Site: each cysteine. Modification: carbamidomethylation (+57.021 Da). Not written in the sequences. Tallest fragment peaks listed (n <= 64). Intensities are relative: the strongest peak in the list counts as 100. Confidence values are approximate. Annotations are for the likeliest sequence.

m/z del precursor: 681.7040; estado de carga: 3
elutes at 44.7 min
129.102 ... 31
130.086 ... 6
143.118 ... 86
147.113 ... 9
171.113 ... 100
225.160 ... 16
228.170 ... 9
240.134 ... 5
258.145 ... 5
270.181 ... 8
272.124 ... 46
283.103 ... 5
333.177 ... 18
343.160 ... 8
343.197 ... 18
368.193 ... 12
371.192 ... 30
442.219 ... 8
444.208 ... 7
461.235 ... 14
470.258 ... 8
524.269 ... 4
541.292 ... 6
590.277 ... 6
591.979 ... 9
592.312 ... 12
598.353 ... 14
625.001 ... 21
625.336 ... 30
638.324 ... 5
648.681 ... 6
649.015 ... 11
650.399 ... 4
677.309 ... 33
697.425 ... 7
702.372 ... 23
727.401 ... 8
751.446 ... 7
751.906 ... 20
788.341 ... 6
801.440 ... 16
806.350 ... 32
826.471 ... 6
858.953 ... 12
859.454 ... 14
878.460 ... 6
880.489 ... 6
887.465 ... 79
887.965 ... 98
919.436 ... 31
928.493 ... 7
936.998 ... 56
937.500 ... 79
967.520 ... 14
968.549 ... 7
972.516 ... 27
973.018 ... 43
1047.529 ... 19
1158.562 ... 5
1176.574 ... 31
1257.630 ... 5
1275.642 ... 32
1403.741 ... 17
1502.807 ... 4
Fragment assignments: 129.102 -> y1-H2O, 130.086 -> y1-NH3, 143.118 -> a2, 147.113 -> y1, 171.113 -> b2, 228.170 -> int. VK, 258.145 -> y2-H2O, 270.181 -> b3, 272.124 -> int. VGD, 333.177 -> y3, 343.160 -> int. AVGD, 371.192 -> int. VGDV, 444.208 -> y4-NH3, 461.235 -> y4, 524.269 -> y9²⁺, 541.292 -> b6, 590.277 -> y5, 591.979 -> y16³⁺, 592.312 -> y16³⁺+i, 625.001 -> y17³⁺, 625.336 -> y17³⁺+i, 638.324 -> y11²⁺, 648.681 -> y18³⁺, 649.015 -> y18³⁺+i, 677.309 -> y6, 702.372 -> y12²⁺, 751.906 -> y13²⁺, 788.341 -> y7-H2O, 801.440 -> y14²⁺, 806.350 -> y7, 858.953 -> y15²⁺, 859.454 -> y15²⁺+i, 878.460 -> y16-H2O²⁺, 887.465 -> y16²⁺, 887.965 -> y16²⁺+i, 919.436 -> y8, 928.493 -> y17-NH3²⁺, 936.998 -> y17²⁺, 937.500 -> y17²⁺+i, 972.516 -> y18²⁺, 973.018 -> y18²⁺+i, 1047.529 -> y9, 1158.562 -> y10-H2O, 1176.574 -> y10, 1257.630 -> y11-H2O, 1275.642 -> y11, 1403.741 -> y12, 1502.807 -> y13
Candidates:
* VAVGDVVKVEKLESEQGEK, 99%
Modifications: none | Elemental formula: C88H151N23O32 | Bonds covered: 17 of 18 | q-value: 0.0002 | Order not fixed by the main ion series: G17-E18

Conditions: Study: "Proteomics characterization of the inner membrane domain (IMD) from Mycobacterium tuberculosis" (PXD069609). The sample comes from Mycobacterium tuberculosis TBR27. Experimental condition: material: inner membrane domain fraction; medium: Middlebrook 7H9 with OADC. The protease used was trypsin. Mass spectrometer: Q Exactive.